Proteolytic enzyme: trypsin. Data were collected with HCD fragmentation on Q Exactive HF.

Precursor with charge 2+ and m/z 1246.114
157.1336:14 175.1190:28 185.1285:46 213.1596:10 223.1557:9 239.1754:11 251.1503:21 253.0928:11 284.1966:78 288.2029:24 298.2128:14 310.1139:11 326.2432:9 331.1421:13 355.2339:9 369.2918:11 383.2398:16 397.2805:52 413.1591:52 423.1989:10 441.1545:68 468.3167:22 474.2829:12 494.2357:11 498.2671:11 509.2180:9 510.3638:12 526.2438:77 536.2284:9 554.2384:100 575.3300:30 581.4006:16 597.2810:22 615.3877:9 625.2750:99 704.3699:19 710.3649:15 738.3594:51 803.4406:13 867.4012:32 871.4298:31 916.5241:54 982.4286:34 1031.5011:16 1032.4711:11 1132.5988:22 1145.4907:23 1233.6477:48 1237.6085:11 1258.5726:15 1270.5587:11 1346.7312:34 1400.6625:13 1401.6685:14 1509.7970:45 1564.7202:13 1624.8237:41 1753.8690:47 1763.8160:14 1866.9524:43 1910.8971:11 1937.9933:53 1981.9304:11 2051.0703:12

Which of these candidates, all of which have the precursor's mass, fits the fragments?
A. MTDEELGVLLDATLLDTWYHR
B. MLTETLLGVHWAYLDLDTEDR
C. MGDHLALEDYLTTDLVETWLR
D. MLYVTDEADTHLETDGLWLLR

C, peptide MGDHLALEDYLTTDLVETWLR. Matched b and y ions stand at 1 for A, 1 for B, 24 for C and 2 for D.

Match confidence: almost certain, 99%
Ion assignments: 554.2384 is b5; 625.2750 is b6; 526.2438 is a5; 441.1545 is b4; 916.5241 is y7; 1937.9933 is y16; 413.1591 is a4; 738.3594 is b7; 1233.6477 is y10; 1753.8690 is y14; 185.1285 is int LA; 1509.7970 is y12; 1866.9524 is y15; 1624.8237 is y13; 982.4286 is b9; 1346.7312 is y11; 867.4012 is b8; 575.3300 is y4; 175.1190 is y1; 288.2029 is y2; 1145.4907 is b10; 1132.5988 is y9; 597.2810 is a6; 251.1503 is int HL; 704.3699 is y5; 1258.5726 is b11; 710.3649 is a7; 157.1336 is int LA-28; 298.2128 is int LAL; 803.4406 is y6; 2051.0703 is y17; 474.2829 is y3; 1237.6085 is parent-17^2; 253.0928 is int DH; 310.1139 is int GDH; 213.1596 is int LV; 423.1989 is int GDHL; 536.2284 is b5-18; 223.1557 is int HL-28